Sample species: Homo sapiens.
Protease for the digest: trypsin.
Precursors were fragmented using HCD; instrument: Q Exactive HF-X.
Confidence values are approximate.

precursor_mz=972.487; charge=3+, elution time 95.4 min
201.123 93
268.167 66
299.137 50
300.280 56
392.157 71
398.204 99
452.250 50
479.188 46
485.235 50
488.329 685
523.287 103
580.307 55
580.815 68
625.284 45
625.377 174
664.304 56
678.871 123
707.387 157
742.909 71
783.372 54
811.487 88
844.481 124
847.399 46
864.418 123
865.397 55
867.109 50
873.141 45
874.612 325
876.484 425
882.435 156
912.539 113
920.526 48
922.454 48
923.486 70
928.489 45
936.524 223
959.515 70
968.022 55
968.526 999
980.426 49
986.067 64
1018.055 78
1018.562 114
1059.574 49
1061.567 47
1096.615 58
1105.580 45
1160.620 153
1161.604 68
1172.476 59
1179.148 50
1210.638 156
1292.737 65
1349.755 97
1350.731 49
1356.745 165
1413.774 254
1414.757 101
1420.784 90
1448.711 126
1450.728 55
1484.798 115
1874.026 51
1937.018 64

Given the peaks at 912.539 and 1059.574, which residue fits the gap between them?
A gap of 147.035 fits methionine (M) with oxidation, residue mass 147.035.

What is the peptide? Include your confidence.
TVQS[Phospho]PNSSVPSPGLAGPVTM[Oxidation]TSVHPPIR[Label:13C(6)] [probable]

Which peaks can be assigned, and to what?
488.329 y4, 811.487 y7, 912.539 y8, 1059.574 y9, 1160.620 y10, 580.815 y10(2+), 1356.745 y12, 678.871 y12(2+), 1413.774 y13, 707.387 y13(2+), 1484.798 y14, 742.909 y14(2+), 876.484 y17(2+), 968.526 y19(2+), 1018.055 y20(2+), 1061.567 y21(2+), 1210.638 y24(2+), 201.123 b2, 1096.615 y10-CH4SO, 1292.737 y12-CH4SO, 844.481 y17-CH4SO(2+), 936.524 y19-CH4SO(2+), 959.515 y19-H2O(2+), 986.067 y20-CH4SO(2+), 398.204 b4-H3PO4, 783.372 b8-H3PO4, 882.435 b9-H3PO4, 268.167 int PGL, 299.137 int PNS, 452.250 int PSPGL, 485.235 int PNSSV, 523.287 int PSPGLA, 1018.562 y20(2+)+i